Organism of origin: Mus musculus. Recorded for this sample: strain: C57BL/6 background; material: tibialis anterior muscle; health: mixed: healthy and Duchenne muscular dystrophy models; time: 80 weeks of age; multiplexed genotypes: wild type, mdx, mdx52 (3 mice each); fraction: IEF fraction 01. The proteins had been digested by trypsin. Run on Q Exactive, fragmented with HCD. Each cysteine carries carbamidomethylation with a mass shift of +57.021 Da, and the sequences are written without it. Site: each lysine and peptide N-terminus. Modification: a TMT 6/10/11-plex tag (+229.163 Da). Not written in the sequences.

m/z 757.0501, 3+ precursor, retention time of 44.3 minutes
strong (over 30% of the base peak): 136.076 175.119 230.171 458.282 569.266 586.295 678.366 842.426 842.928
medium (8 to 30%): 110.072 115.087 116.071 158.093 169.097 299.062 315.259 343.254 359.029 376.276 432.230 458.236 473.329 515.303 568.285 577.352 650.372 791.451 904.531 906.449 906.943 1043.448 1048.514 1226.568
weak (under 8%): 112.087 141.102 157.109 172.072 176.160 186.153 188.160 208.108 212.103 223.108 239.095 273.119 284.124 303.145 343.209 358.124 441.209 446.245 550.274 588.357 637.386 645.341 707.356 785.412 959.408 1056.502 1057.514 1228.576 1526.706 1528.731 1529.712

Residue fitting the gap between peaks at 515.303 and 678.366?
Subtraction gives 163.063, which matches the residue mass of tyrosine (Y) (163.063).

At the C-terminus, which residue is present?
That is arginine (R).

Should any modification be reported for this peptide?
No, none to report.

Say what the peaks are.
{"175.119": "y1", "458.236": "y4", "586.295": "y5", "959.408": "y8", "343.254": "b1", "458.282": "b2", "515.303": "b3", "678.366": "b4", "791.451": "b5", "904.531": "b6", "842.426": "b12^2+", "906.449": "b13^2+", "157.109": "y1-18", "158.093": "y1-17", "273.119": "y2-17", "441.209": "y4-17", "568.285": "y5-18", "569.266": "y5-17", "315.259": "a1", "650.372": "a4", "141.102": "int PA-28", "169.097": "int PA", "284.124": "int PAD", "112.087": "Imm-R-17", "136.076": "Imm-Y", "230.171": "cleaved tag", "842.928": "b12^2+ iso1", "906.943": "b13^2+ iso1"}

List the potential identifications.
1. IDGYIISYREEDQPADR: secure, 99%